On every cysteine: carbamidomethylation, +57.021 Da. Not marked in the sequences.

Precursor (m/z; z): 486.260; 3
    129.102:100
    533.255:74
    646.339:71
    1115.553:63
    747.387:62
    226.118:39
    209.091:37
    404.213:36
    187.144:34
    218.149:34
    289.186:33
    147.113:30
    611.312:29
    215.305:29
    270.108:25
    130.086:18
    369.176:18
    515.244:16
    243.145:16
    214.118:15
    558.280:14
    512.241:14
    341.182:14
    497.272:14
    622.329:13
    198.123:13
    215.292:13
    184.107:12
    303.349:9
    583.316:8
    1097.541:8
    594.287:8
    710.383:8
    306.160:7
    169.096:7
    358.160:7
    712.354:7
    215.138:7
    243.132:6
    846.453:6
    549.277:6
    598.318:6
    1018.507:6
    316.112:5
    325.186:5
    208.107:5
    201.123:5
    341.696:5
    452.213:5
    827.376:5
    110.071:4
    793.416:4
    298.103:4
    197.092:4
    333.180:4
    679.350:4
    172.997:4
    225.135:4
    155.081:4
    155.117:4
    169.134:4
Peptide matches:
* VNKPGDVTLEDAAK (confidence 0.99)
Molecular formula: C62H105N17O23 | Calculated mass: 1455.7569 Da | Bonds covered: 12 of 13 | Protein: ATP-citrate synthase (ATP-citrate (Pro-S-)-lyase) (NAMH_0713, B9L916) | Location: 79-92
Annotation: y1-H2O+ at 129.102; y5+ at 533.255; y6+ at 646.339; y11+ at 1115.553; y7+ at 747.387; y4+ at 404.213; int. TL-CO at 187.144; y2+ at 218.149; y3+ at 289.186; y1+ at 147.113; b6+ at 611.312; int. PGD at 270.108; y1-NH3+ at 130.086; int. PGDV at 369.176; y5-H2O+ at 515.244; int. NK at 243.145; b2+ at 214.118; y11++ at 558.280; y12++ at 622.329; a6+ at 583.316; y11-H2O+ at 1097.541; b6-NH3+ at 594.287; b7+ at 710.383; b6++ at 306.160; int. LED at 358.160; int. TL at 215.138; int. LE at 243.132; y8+ at 846.453; y11-H2O++ at 549.277; y10+ at 1018.507; int. EDA at 316.112; b3-NH3+ at 325.186; y2-NH3+ at 201.123; b8-H2O+ at 793.416; int. EDA-H2O at 298.103; b2-NH3+ at 197.092; y13++ at 679.350; int. PG at 155.081

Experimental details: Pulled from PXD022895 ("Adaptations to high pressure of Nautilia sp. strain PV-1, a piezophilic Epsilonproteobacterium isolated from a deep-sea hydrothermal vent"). The sample is from Nautilia sp. PV-1. Conditions of this sample: strain: PV-1; material: cells; genome: NZ_CP026530. Digested with trypsin. For these measurements the instrument was Q Exactive HF.